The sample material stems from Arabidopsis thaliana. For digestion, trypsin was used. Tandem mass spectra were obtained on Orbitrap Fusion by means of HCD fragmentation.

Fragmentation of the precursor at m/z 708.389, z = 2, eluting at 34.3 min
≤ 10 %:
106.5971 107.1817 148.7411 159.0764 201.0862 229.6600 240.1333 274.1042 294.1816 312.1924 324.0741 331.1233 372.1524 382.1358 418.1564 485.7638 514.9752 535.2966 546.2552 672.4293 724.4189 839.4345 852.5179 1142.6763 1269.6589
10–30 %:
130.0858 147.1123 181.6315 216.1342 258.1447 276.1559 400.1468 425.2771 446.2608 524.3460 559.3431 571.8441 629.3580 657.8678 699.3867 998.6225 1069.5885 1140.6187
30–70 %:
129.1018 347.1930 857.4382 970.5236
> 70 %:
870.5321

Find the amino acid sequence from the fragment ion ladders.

The precursor at m/z 708.389 with charge 2+ has a neutral mass of 1414.763 Da.

We read the y series from the C-terminus, starting from water plus a proton (19.018):
y1 147.1123: +128.0945 = K
y2 276.1559: +129.0436 = E
y3 347.1930: +71.0371 = A
y4 446.2608: +99.0678 = V
y5 559.3431: +113.0823 = L/I
y6 672.4293: +113.0862 = L/I
y8 870.5321: +198.1028 = maybe P + T; order not shown
y9 998.6225: +128.0904 = K
y11 1142.6763: +144.0538 = maybe G + S; order not shown
MH+ minus the last y ion: 273.09 = maybe S + W; order not shown

b fragments, read from the N-terminus, starting with one proton (1.007):
b2 159.0764: +158.0691 = maybe A + S, or G + T; order not shown
b3 274.1042: +115.0278 = D
b4 331.1233: +57.0191 = G
b5 418.1564: +87.0331 = S
b6 546.2552: +128.0988 = K
b(n) 857.4382: +311.1830 = a gap, left open
b(n) 970.5236: +113.0854 = L/I
b(n) 1069.5885: +99.0649 = V
b(n) 1140.6187: +71.0302 = A
b(n) 1269.6589: +129.0402 = E
MH+ minus water minus the last b ion: 128.10 = K

From these steps alone: (158.0691 Da)DGSK(198.1028 Da)LLVAEK. L is written for L/I.

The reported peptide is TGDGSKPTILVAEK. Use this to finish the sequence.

Gap 158.0691 -> TG (158.069)
Gap 198.1028 -> PT (198.100)
Calculated mass 1414.767 Da; observed 1414.763 Da.

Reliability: 99%
Peak annotations: y8 = 870.5321 | y3 = 347.1930 | y1-18 = 129.1018 | b10 = 970.5236 | b9 = 857.4382 | y1 = 147.1123 | y2-18 = 258.1447 | y11^2 = 571.8441 | y2 = 276.1559 | precursor-18^2 = 699.3867 | y12^2 = 629.3580 | b5-18 = 400.1468 | y4 = 446.2608 | b11 = 1069.5885 | y13^2 = 657.8678 | y9 = 998.6225 | y5 = 559.3431 | internal-PTIL = 425.2771 | y1-17 = 130.0858 | internal-SK = 216.1342 | b12 = 1140.6187 | internal-PTILV = 524.3460 | b13 = 1269.6589 | b6 = 546.2552 | b10^2 = 485.7638 | b2 = 159.0764 | y11 = 1142.6763 | b3 = 274.1042 | internal-AE = 201.0862 | b11^2 = 535.2966 | b5 = 418.1564 | internal-PTI = 312.1924 | b4 = 331.1233 | b9-18 = 839.4345 | y8-18 = 852.5179 | internal-PTI-18 = 294.1816 | y6 = 672.4293